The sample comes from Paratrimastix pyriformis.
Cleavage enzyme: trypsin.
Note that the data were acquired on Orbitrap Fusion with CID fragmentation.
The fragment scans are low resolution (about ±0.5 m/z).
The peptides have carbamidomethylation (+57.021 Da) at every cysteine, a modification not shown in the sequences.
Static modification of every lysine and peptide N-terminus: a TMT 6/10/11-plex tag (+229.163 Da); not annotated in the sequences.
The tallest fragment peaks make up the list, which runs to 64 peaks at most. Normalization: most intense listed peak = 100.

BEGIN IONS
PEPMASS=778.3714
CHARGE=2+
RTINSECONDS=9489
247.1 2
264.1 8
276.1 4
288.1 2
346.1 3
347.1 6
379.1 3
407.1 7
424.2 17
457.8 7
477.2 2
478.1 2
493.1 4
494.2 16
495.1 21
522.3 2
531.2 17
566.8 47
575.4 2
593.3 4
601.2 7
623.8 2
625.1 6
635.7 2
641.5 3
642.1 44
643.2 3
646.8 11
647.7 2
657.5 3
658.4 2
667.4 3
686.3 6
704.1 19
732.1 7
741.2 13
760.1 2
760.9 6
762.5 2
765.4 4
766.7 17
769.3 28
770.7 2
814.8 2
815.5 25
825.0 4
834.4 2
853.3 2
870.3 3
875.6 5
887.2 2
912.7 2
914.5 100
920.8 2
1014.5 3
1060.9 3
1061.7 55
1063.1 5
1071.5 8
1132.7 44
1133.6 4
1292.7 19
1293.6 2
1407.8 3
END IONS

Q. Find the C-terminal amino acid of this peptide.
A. Methionine (M).

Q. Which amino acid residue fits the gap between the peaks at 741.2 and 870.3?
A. That is a gap of 129.1, so it matches glutamate (E) (residue mass 129.0).

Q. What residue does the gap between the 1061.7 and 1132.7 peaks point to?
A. Taking the difference yields 71.0, in agreement with alanine (A), residue mass 71.0.

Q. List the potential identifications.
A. VDELEVFACNM
Estimated confidence: 99%

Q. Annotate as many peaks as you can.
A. y2-NH3 (247.1); y2 (264.1); y3-NH3 (407.1); y3 (424.2); y4-H2O (477.2); y4-NH3 (478.1); y4 (495.1); y5 (642.1); y5 isotope (643.2); y6 (741.2); parent-H2O++ (769.3); b5 (815.5); y7 (870.3); b6 (914.5); b7 (1061.7); b8 (1132.7); b8 isotope (1133.6); b9 (1292.7); b9 isotope (1293.6)